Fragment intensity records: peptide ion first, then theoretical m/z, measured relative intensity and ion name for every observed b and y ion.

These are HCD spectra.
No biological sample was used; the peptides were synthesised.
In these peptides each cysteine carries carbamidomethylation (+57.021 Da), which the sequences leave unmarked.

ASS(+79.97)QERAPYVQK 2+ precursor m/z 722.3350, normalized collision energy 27
147.113	679	y1
159.076	40	b2
275.171	999	y2
374.240	500	y3
535.719	160	b9 2+
559.801	959	y9 2+
583.176	70	b5
585.253	210	b10 2+
634.356	579	y5
643.300	340	y10 2+
649.282	110	b11 2+
686.816	80	y11 2+
705.393	270	y6
739.277	240	b6
810.314	340	b7
861.494	200	y7
990.537	110	y8
1070.430	430	b9
1118.595	290	y9
1169.499	929	b10
1297.557	450	b11

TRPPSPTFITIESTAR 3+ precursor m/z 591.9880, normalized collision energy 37
175.119	420	y1
246.156	100	y2
258.156	100	b2
282.143	60	y5 2+
318.677	30	b6 2+
347.204	120	y3
355.209	50	b3
369.201	40	b7 2+
434.236	679	y4
442.735	120	b8 2+
499.277	50	b9 2+
539.294	290	b5
549.801	80	b10 2+
563.278	689	y5
636.346	30	b6
676.362	430	y6
737.394	300	b7
777.410	999	y7
884.462	460	b8
890.494	200	y8
997.547	60	b9
1037.563	90	y9
1098.594	60	b10
1138.610	40	y10

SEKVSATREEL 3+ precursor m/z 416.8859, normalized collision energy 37
132.102	739	y1
217.082	280	b2
345.177	140	b3
430.235	90	b8 2+
444.245	360	b4
531.277	150	b5
546.288	270	y4
559.278	190	b10 2+
602.314	50	b6
647.336	999	y5
718.373	330	y6
805.405	619	y7
904.473	250	y8

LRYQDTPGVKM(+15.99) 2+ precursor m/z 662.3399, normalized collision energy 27
166.053	150	y1
270.192	40	b2
294.148	490	y2
389.198	10	b6 2+
393.217	40	y3
450.238	30	y4
466.235	50	b8 2+
515.769	40	b9 2+
547.291	260	y5
561.314	40	b4
579.817	40	b10 2+
605.798	10	y10 2+
648.339	300	y6
676.341	549	b5
763.365	20	y7
777.389	380	b6
931.463	230	b8
1030.532	999	b9
1054.487	40	y9
1158.627	150	b10

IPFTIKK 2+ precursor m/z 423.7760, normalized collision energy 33
147.113	310	y1
211.144	100	b2
275.208	250	y2
318.708	10	y5 2+
367.234	999	y6 2+
388.292	100	y3
459.260	110	b4
489.340	430	y4
636.408	569	y5
733.461	579	y6

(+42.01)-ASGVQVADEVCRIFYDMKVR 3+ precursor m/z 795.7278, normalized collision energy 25
175.119	30	y1
258.108	340	b3
357.177	440	b4
406.210	30	y6 2+
479.744	30	y7 2+
485.235	60	b5
533.323	30	y4
648.350	40	y5
694.352	50	y10 2+
743.887	50	y11 2+
770.368	30	b8
808.408	100	y12 2+
811.413	80	y6
865.921	210	y13 2+
901.440	709	y14 2+
950.974	569	y15 2+
958.482	80	y7
1015.003	999	y16 2+
1064.537	100	y17 2+
1093.048	90	y18 2+
1136.564	30	y19 2+

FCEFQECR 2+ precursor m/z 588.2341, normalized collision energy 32
175.119	170	y1
308.106	310	b2
335.150	210	y2
437.149	180	b3
464.192	190	y3
514.700	90	y7 2+
584.217	20	b4
592.251	340	y4
739.319	669	y5
868.362	999	y6
1028.392	260	y7

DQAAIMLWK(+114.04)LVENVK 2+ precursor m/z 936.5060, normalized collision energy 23
147.113	190	y1
315.130	310	b3
360.224	589	y3
386.167	639	b4
489.267	539	y4
499.251	529	b5
586.300	230	b9 2+
588.335	440	y5
630.292	440	b6
701.419	390	y6
743.376	609	b7
743.926	230	y11 2+
814.963	440	y13 2+
863.453	310	b14 2+
878.993	310	y14 2+
929.455	350	b8
943.557	509	y7
1129.636	779	y8
1171.593	240	b9
1242.720	579	y9
1284.677	280	b10
1373.761	999	y10
1383.745	440	b11
1486.845	400	y11
1512.788	230	b12

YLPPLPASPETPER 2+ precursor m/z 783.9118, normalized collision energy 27
277.155	20	b2
492.243	20	y9 2+
645.838	999	y12 2+
983.479	80	y9
1193.616	40	y11
1290.669	30	y12